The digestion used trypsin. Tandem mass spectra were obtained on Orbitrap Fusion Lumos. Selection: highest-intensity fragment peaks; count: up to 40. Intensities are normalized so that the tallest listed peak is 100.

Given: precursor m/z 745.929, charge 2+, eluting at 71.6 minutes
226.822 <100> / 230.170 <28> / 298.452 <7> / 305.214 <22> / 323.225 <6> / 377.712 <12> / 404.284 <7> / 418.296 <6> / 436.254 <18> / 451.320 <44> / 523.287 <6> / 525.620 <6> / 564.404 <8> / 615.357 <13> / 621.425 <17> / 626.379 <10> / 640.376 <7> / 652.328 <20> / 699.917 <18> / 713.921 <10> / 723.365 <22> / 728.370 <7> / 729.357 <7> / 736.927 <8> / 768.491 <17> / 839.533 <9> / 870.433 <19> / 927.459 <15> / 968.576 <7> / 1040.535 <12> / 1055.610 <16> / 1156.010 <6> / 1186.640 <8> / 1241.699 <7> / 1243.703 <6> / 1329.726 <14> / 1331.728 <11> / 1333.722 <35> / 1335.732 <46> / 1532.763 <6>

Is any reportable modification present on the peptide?
Yes, this peptide carries a TMTpro tag on the N-terminus and a TMTpro tag on K8.

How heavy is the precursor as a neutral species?
Taking the proton mass 1.00728 off the m/z and then multiplying by 2 gives 1489.843 Da.

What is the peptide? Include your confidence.
(tmtpro)-MSEAFGLK(tmtpro)
P(correct): 0.99
Runners-up: none close

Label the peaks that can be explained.
451.32: y1, 305.21: intact tag, 723.37: b4, 652.33: b3, 870.43: b5, 436.25: b1, 768.49: y4, 621.43: y3, 1055.61: y7, 927.46: b6, 1040.54: b7, 839.53: y5, 564.40: y2, 736.93: p-H2O(2+), 968.58: y6, 523.29: b2

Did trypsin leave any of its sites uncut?
None.

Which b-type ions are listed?
b1, b2, b3, b4, b5, b6 and b7.

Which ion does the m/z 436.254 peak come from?
Identity of m/z 436.254: b1 - the first residue (M), charge 1+.

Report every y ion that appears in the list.
y1, y2, y3, y4, y5, y6 and y7.